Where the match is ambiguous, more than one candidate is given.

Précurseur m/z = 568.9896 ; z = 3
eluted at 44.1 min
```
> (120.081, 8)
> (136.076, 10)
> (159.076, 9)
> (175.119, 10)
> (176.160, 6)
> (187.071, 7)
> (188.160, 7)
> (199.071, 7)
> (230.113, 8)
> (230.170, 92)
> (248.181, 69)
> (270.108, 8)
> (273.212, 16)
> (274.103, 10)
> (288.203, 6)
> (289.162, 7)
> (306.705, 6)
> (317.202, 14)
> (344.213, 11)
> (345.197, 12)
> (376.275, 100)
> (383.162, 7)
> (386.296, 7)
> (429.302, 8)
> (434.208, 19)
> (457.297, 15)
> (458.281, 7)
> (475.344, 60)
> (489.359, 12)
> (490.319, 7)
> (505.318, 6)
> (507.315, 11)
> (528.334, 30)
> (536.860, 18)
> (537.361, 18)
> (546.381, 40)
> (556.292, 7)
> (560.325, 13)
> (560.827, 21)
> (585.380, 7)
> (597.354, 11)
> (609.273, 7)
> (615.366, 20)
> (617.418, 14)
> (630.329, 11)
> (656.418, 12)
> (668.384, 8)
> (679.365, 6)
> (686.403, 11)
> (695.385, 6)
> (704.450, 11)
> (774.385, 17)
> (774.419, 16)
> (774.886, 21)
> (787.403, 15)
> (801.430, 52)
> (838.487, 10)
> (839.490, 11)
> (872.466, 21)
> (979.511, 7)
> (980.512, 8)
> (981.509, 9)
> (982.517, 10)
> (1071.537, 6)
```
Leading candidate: (tmt)-NLASADAESAAVK(tmt)
Probability correct: 99%
Lower-ranked matches: -
Precursor error: +0.6 ppm
Intensity explained: 49%
Bonds covered: 12 of 12
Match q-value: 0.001
Measured neutral mass: 1703.947 Da
Stretches of unproven order: none
Assignments: 230.113 is ASA internal, 230.170 is tag ion, 274.103 is SAD internal, 344.213 is b_1, 376.275 is y_1, 429.302 is a_2, 457.297 is b_2, 475.344 is y_2, 528.334 is b_3, 546.381 is y_3, 597.354 is b_4-H2O, 615.366 is b_4, 617.418 is y_4, 686.403 is b_5, 704.450 is y_5, 801.430 is b_6, 872.466 is b_7

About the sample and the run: Species of origin: Drosophila melanogaster. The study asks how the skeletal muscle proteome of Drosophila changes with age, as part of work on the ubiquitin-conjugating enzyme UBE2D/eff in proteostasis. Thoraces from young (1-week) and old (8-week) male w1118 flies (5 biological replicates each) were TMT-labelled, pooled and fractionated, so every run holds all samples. Sample details: run type: fraction series; strain: w1118; material: thorax (skeletal muscle), male; mixed conditions: age 1 week and 8 weeks; fraction: 12. Digestion was done with trypsin. Setup: Orbitrap Fusion, HCD.